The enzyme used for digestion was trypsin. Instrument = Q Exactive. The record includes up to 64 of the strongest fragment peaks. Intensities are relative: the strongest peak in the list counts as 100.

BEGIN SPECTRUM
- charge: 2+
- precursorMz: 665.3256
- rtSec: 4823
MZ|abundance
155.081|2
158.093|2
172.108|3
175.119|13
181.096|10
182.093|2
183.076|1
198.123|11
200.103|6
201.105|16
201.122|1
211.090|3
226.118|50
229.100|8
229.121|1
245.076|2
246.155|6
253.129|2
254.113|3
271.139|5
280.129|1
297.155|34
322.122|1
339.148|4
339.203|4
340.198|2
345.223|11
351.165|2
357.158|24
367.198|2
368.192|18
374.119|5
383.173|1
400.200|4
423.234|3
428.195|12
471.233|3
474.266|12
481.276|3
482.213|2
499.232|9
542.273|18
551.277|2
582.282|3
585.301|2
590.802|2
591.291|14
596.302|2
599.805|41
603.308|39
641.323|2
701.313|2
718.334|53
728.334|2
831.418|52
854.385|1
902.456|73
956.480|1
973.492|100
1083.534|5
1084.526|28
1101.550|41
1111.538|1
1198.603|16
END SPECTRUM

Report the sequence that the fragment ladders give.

A precursor at m/z 665.3256 with charge 2+ means a neutral mass of 1328.637 Da.

y fragments, read from the C-terminus, starting with one water and one proton (19.018):
y1 175.119: +156.101 = R
y2 246.155: +71.036 = A
y3 345.223: +99.068 = V
y4 474.266: +129.043 = E
y5 603.308: +129.042 = E
y6 718.334: +115.026 = D
y7 831.418: +113.084 = L/I
y8 902.456: +71.038 = A
y9 973.492: +71.036 = A
y10 1101.550: +128.058 = Q
y11 1198.603: +97.053 = P
From the last y ion to the whole peptide (MH+): 131.04 = M

b ions read from the N-terminal end; the starting point is a proton (1.007):
b2 229.100: +228.093 = tentatively D + L/I, or E + V, or M + P, or N + N, order unknown
b3 357.158: +128.058 = Q
b4 428.195: +71.037 = A
b5 499.232: +71.037 = A

The matched sequence, MPQAAIDEEVAR, has a theoretical mass of 1328.639 Da. These steps cannot tell L from I.

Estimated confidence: firm
Assignments: 973.492 = y9 | 902.456 = y8 | 718.334 = y6 | 831.418 = y7 | 226.118 = int(PQ) | 1101.550 = y10 | 599.805 = y11++ | 603.308 = y5 | 297.155 = int(PQA) | 1084.526 = y10-NH3 | 357.158 = b3 | 542.273 = y10-H2O++ | 368.192 = int(PQAA) | 1198.603 = y11 | 201.105 = a2 | 591.291 = y11-NH3++ | 175.119 = y1 | 428.195 = b4 | 474.266 = y4 | 198.123 = int(PQ-CO) | 345.223 = y3 | 499.232 = b5 | 229.100 = b2 | 200.103 = int(QA) | 246.155 = y2 | 1083.534 = y10-H2O | 271.139 = int(QAA) | 374.119 = int(DEE) | 339.148 = b3-H2O | 400.200 = a4 | 471.233 = a5 | 211.090 = b2-H2O | 172.108 = int(QA-CO) | 481.276 = int(PQAAI) | 585.301 = y5-H2O | 158.093 = y1-NH3 | 551.277 = y10++ | 590.802 = y11-H2O++ | 701.313 = y6-NH3 | 596.302 = int(PQAAID) | 245.076 = int(DE)